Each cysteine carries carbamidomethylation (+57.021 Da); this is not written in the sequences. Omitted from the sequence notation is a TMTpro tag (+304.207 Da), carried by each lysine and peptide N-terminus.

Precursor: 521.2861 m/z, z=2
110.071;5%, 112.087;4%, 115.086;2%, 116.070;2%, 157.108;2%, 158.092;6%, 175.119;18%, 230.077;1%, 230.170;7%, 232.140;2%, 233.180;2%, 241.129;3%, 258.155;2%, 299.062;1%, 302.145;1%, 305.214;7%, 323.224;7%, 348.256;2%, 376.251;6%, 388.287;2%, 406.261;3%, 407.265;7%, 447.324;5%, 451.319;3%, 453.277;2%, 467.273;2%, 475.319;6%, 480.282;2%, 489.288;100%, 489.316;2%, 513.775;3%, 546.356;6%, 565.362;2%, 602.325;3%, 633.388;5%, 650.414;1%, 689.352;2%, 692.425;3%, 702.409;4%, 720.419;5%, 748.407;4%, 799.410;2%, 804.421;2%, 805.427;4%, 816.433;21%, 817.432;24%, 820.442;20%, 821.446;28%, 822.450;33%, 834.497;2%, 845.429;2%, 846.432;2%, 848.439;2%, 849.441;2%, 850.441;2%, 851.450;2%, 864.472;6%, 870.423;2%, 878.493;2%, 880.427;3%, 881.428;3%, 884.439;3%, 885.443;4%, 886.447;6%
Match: AVASSM(ox)R
Est. probability: 90%
Modified residues: oxidation on M6
Matched intensity: 44%
Bonds covered: 6 of 6
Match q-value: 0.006
From protein: Sorting nexin-7 (SNX7, Q9UNH6)
Location: 171-177
Observed mass: 1040.558 Da
Labelled peaks:
mz,ion
489.29,precursor-64(2+)
175.12,y1
305.21,tag ion
475.32,b2
376.25,b1
546.36,b3
158.09,y1-17
633.39,b4
447.32,a2
720.42,b5
112.09,immonium R-17
702.41,b5-18
692.43,a5
602.33,y6-64
851.45,b6-18 iso2
850.44,b6-18 iso1
849.44,b6-18
258.16,y2-64
348.26,a1
157.11,y1-18

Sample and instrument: The sample was sourced from Homo sapiens. Proteolytic enzyme: trypsin. Peptides were fragmented with HCD and the spectra were recorded on Orbitrap Exploris 480.